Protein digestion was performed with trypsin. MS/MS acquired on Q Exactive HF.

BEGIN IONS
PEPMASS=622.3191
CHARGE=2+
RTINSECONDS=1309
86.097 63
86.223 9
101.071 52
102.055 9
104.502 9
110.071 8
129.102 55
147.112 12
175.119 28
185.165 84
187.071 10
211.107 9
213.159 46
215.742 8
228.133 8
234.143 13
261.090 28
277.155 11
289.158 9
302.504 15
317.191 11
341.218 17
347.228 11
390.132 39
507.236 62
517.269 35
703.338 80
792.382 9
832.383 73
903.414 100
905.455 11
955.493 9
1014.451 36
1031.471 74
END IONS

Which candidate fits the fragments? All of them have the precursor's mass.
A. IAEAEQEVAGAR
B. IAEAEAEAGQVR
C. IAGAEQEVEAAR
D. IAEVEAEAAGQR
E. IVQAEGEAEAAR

E fits best.

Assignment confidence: 99%
Ions assigned: imm L/I (86.097); imm Q (101.071); imm E (102.055); y(1) (175.119); a(2) (185.165); internal EG (187.071); b(2) (213.159); internal VQ (228.133); y(3) (317.191); b(3) (341.218); y(10)-H2O++ (507.236); y(5) (517.269); y(7) (703.338); y(8) (832.383); y(9) (903.414); y(10)-NH3 (1014.451); y(10) (1031.471)